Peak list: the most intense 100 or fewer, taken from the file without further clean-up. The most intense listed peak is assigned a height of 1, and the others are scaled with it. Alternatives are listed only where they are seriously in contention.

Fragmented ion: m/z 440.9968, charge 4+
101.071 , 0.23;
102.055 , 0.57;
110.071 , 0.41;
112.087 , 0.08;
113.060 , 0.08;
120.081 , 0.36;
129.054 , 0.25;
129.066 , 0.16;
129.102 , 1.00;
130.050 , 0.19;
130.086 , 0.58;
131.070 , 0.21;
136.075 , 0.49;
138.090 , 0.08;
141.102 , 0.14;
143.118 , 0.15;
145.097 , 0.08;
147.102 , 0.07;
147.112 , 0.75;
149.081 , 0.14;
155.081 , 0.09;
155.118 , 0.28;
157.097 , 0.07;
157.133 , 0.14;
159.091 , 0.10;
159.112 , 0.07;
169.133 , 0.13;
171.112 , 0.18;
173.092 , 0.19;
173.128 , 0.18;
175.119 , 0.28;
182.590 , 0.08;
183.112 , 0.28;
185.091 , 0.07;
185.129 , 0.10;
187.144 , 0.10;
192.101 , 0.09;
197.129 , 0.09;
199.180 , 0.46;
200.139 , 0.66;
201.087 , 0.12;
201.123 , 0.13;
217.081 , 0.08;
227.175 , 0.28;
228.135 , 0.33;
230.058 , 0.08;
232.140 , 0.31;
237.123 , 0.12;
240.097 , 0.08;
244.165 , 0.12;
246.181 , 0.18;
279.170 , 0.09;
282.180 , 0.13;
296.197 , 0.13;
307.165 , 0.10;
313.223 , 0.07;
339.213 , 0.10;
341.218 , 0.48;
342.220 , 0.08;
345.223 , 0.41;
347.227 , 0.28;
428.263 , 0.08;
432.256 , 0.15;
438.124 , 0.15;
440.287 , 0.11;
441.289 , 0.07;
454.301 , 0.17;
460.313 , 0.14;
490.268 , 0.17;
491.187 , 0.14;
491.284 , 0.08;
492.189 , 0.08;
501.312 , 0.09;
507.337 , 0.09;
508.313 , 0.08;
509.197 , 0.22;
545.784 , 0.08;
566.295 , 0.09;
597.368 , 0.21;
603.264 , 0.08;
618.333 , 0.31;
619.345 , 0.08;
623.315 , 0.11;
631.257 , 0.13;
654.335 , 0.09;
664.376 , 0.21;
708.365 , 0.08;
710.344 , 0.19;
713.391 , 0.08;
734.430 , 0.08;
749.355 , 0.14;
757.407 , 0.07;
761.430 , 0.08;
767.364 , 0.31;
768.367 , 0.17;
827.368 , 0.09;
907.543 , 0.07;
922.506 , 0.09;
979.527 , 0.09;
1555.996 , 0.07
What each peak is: 101.071 = imm. Q | 102.055 = imm. E | 110.071 = imm. H | 129.102 = y1-H2O | 130.086 = y1-NH3 | 147.112 = y1 | 200.139 = a2 | 228.135 = b2 | 246.181 = y2 | 313.223 = a3 | 341.218 = b3 | 342.220 = b3 M+1 | 347.227 = y3 | 454.301 = b4 | 460.313 = y4 | 490.268 = y9 2+ | 508.313 = b5-NH3 | 545.784 = y10-NH3 2+ | 597.368 = y5 | 654.335 = y12 2+ | 734.430 = y6 | 922.506 = y8 | 979.527 = y9
First choice: NLLLAEQGSTHHITVK
Posterior probability: 99%
PTMs: none
Elemental formula: C77H129N23O24
Theoretical neutral mass: 1759.9581 Da
Error: +0.0 ppm
Intensity explained: 38%
Bond coverage: 11 of 15
From protein: Desmoplakin (Dsp, E9Q557)
Residues whose order the peaks leave open: N1-L2, A5-Q7, S9-T10

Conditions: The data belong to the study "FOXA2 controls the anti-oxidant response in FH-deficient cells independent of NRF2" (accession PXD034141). This sample is of Mus musculus origin. Sample details: strain: Fh1-/- clone 1 cell line; material: cells; genotype: Fh1 knockout; time: 48 hours culture; extract: RIME immunoprecipitation, on-bead tryptic digest. Cleaved with trypsin. Instrument and fragmentation method: Q Exactive HF, HCD.